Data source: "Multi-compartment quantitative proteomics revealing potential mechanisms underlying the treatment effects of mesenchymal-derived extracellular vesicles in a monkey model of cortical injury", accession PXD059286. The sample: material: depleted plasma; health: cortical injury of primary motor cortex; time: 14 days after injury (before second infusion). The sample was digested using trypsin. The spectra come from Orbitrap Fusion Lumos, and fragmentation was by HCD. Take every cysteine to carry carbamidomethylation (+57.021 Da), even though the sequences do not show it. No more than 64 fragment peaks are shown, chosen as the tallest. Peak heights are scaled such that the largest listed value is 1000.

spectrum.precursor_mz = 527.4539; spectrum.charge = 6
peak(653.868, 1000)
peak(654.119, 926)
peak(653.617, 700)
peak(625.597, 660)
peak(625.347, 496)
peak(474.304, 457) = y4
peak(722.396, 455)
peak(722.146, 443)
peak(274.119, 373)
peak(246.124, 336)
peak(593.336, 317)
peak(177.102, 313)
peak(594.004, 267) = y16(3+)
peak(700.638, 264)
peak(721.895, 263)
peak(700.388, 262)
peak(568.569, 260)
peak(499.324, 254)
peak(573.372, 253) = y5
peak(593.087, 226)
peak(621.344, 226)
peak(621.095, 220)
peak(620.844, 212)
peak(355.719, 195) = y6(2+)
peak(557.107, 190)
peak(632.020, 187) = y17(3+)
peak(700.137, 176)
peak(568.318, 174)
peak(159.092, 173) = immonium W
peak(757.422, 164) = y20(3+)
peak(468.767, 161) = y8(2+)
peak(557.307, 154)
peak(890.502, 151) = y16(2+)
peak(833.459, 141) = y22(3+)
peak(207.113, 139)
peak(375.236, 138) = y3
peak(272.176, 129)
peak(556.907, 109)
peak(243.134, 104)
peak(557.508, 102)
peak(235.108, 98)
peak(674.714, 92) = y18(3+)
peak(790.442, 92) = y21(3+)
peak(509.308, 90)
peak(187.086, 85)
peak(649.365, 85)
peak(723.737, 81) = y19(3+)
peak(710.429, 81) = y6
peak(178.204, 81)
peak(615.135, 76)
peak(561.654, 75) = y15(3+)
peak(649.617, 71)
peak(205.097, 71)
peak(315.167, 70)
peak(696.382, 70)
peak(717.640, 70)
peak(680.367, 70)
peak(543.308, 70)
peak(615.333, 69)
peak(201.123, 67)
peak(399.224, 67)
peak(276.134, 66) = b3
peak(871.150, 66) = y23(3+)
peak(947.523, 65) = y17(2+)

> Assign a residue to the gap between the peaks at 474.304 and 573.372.
The separation is 99.068, consistent with valine (V) at residue mass 99.068.

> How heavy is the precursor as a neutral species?
3158.680 Da, found by subtracting 1.00728 from the m/z and multiplying the difference by 6.

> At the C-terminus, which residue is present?
Arginine, R.

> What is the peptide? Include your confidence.
AGFSWIEVTFKNPPVRVHASPEHVVVTR [99%]